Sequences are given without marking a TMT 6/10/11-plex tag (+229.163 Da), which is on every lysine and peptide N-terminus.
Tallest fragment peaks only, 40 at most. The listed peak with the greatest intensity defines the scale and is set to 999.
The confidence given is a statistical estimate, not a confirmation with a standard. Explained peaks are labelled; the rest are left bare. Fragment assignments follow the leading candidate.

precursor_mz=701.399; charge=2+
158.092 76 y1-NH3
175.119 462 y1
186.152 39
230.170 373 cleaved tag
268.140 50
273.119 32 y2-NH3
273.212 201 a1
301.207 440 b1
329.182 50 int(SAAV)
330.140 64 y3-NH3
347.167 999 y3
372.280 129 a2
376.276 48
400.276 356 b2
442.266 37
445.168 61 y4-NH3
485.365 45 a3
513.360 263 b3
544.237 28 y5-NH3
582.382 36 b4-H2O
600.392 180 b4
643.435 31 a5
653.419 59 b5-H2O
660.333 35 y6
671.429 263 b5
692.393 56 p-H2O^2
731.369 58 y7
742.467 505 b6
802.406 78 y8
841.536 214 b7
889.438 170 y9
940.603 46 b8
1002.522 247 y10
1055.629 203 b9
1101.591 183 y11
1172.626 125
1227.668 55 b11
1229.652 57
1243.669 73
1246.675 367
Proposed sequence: AVLSAAVVDGDR (confidence 99%)
Calculated mass: 1400.7826 Da; Share of listed intensity explained: 88%; Bonds covered: 10 of 11; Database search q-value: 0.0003; Protein: Serine/threonine-protein kinase MRCK beta (CDC42BPB, A0A8C0S663); Protein positions: 1284-1295; Taxon: Canis lupus; Stretches of unproven order: G10-D11

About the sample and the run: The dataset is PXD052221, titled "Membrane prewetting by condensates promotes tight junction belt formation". The sample material stems from Canis lupus familiaris. The protease used was trypsin. The mass spectrometer was Orbitrap Fusion Lumos.